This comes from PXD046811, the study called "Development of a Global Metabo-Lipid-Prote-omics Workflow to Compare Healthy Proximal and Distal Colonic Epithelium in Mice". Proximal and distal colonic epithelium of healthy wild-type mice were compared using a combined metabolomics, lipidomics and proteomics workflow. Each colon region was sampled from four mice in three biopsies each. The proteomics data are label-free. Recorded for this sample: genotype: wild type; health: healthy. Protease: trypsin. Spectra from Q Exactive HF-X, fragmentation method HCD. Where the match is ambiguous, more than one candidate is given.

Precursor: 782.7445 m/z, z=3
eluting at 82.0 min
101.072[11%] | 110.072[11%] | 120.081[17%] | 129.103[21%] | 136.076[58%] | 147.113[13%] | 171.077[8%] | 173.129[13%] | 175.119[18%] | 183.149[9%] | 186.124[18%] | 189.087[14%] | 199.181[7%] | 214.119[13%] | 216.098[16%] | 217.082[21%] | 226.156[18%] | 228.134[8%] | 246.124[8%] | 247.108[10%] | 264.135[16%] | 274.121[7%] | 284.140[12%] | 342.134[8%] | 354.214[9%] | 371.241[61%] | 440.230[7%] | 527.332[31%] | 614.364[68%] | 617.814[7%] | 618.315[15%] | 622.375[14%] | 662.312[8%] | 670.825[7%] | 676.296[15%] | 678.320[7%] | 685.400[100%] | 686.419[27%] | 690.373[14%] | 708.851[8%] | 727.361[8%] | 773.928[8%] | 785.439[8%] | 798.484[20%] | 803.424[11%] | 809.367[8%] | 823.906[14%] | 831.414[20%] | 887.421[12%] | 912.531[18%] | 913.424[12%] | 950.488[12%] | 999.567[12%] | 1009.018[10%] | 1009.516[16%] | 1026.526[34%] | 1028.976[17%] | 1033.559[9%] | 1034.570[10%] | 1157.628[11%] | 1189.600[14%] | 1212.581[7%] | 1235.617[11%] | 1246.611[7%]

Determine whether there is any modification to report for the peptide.
No, there is none to report.

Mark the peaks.
175.119 y(1) +R, 371.241 y(3) +PV, 186.124 y(3)++, 527.332 y(5) +GV, 614.364 y(6) +S, 685.400 y(7) +A, 798.484 y(8) +L, 912.531 y(9) +N, 999.567 y(10) +S, 1157.628 y(12) +GT, 217.082 b(2) +SE, 727.361 b(7), 1026.526 b(9) +WI, 1189.600 b(10) +Y, 1246.611 b(11) +G, 831.414 b(15)++, 354.214 y(3)-NH3, 708.851 b(13)-H2O++, 189.087 a(2), 216.098 int. ASG, 226.156 int. PK, 228.134 int. NL, 284.140 int. PW, 622.375 int. PKPWI, 785.439 int. PKPWIY, 136.076 Y immonium

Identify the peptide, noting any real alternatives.
1. SETSPKPWIYGTSNLASGVPVR (99%)

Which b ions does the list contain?
b2, b7, b9, b10, b11 and b15.

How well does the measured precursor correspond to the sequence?
Error +4.3 ppm vs. calculated m/z 782.7411.

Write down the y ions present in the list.
y1, y3, y5, y6, y7, y8, y9, y10 and y12.

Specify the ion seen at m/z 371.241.
m/z 371.241 is assigned as y(3), that is, the last 3 residues (PVR), charge 1+.